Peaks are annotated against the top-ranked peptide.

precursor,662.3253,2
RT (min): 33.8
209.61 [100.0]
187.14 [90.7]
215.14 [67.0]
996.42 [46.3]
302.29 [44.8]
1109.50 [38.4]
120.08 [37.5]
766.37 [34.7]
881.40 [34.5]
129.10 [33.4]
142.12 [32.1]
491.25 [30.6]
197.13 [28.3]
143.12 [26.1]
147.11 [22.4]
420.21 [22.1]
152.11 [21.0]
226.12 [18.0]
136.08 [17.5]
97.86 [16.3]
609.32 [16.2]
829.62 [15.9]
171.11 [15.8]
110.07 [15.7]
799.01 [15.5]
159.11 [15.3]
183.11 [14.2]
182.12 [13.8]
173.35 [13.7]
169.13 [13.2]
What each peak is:
mz,ion
147.11,y1 +K
420.21,y4 +ASD
491.25,y5 +A
766.37,y7 +FQ
881.40,y8 +D
996.42,y9 +D
1109.50,y10 +L
215.14,b2 +LT
129.10,y1-H2O
197.13,b2-H2O
187.14,a2
120.08,imm(F)
Candidates:
- LTLDDFQAASDK (0.99)
PTMs: none
Chemical formula: C57H90N14O22
Mass error: +0.5 ppm
Explained intensity: 53%
Bond coverage: 7 of 11
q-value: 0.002
Observed mass: 1322.636 Da

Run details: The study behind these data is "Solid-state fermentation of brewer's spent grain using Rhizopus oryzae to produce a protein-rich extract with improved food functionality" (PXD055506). The study's record names Hordeum vulgare and Rhizopus arrhizus. Brewer's spent grain, a brewing side stream, was fermented in solid state with the edible fungus Rhizopus oryzae to make a protein-rich extract for food use. Proteomics characterised the protein composition of raw and fermented spent grain and of protein extracts made from fermented and non-fermented grain, including different fermentation times. Conditions of this sample: treatment: solid-state fermentation with Rhizopus oryzae; material: brewer's spent grain. Proteins were subjected to digestion with trypsin. Spectra were acquired by HCD fragmentation; the instrument was Q Exactive HF.